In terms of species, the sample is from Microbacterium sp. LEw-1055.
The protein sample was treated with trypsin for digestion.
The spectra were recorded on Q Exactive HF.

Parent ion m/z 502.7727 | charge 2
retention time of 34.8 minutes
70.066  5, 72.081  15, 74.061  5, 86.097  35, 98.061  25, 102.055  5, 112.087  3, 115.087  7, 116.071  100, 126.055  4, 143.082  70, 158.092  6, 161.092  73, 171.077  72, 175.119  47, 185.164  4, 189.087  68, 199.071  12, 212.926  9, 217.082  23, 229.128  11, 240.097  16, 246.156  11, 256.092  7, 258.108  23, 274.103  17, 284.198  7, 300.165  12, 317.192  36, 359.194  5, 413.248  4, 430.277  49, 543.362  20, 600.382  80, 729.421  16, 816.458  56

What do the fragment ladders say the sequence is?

A precursor at m/z 502.7727 with charge 2+ means a neutral mass of 1003.531 Da.

Reading the y ions from the C-terminus, with water plus a proton (19.018) as the start:
y1 175.119: +156.101 = R
y2 246.156: +71.037 = A
y3 317.192: +71.036 = A
y4 430.277: +113.085 = L/I
y5 543.362: +113.085 = L/I
y6 600.382: +57.020 = G
y7 729.421: +129.039 = E
y8 816.458: +87.037 = S
From the last y ion to the whole peptide (MH+): 188.08 = a gap, perhaps G + M, or S + T

Combined: [gap 188.08]SEGLLAAR. These steps give only the mass of each gap. L = Leu or Ile.

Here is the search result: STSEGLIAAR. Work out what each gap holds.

ST weighs 188.080, for the gap of 188.08.
Whole peptide: calculated 1003.530 Da, measured 1003.531.

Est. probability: 99%
Interpreted peaks: y6 = 600.382 | a2 = 161.092 | b2-H2O = 171.077 | int AA = 143.082 | b2 = 189.087 | y8 = 816.458 | y4 = 430.277 | y1 = 175.119 | y3 = 317.192 | immonium L/I = 86.097 | b3-H2O = 258.108 | int SE = 217.082 | y5 = 543.362 | int SEG = 274.103 | y7 = 729.421 | int SE-H2O = 199.071 | y3-NH3 = 300.165 | y2-NH3 = 229.128 | y2 = 246.156 | int SEG-H2O = 256.092 | int AA-CO = 115.087 | int GLI = 284.198 | y1-NH3 = 158.092 | immonium T = 74.061 | immonium E = 102.055 | y4-NH3 = 413.248 | immonium R-NH3 = 112.087